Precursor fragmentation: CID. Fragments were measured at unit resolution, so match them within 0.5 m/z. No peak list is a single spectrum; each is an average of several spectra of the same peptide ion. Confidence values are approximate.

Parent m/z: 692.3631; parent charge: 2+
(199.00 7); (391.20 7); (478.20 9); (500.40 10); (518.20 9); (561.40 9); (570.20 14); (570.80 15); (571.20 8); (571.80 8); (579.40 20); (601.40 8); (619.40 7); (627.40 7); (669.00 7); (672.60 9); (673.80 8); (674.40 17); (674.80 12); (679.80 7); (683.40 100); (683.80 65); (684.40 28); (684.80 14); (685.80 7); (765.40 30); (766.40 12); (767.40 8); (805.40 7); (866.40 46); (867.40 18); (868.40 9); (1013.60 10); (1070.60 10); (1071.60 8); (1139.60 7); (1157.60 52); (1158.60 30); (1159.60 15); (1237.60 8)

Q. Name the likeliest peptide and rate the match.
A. LLSGFTADTSMLK (99%)

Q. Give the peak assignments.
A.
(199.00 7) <a(2)>; (391.20 7) <y(3)>; (478.20 9) <y(4)>; (500.40 10) <b(5)-H2O>; (518.20 9) <b(5)>; (561.40 9) <y(5)-H2O>; (570.20 14) <n/a>; (570.80 15) <n/a>; (571.20 8) <n/a>; (571.80 8) <n/a>; (579.40 20) <y(5)>; (601.40 8) <b(6)-H2O>; (619.40 7) <b(6)>; (627.40 7) <n/a>; (669.00 7) <n/a>; (672.60 9) <b(7)-H2O>; (673.80 8) <n/a>; (674.40 17) <n/a>; (674.80 12) <n/a>; (679.80 7) <n/a>; (683.40 100) <precursor-H2O(2+)>; (683.80 65) <n/a>; (684.40 28) <n/a>; (684.80 14) <n/a>; (685.80 7) <n/a>; (765.40 30) <y(7)>; (766.40 12) <y(7) iso1>; (767.40 8) <n/a>; (805.40 7) <b(8)>; (866.40 46) <y(8)>; (867.40 18) <y(8) iso1>; (868.40 9) <n/a>; (1013.60 10) <y(9)>; (1070.60 10) <y(10)>; (1071.60 8) <y(10) iso1>; (1139.60 7) <y(11)-H2O>; (1157.60 52) <y(11)>; (1158.60 30) <y(11) iso1>; (1159.60 15) <n/a>; (1237.60 8) <b(12)>

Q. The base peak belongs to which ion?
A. Peak at m/z 683.40, assigned precursor-H2O(2+): the whole peptide after loss of water.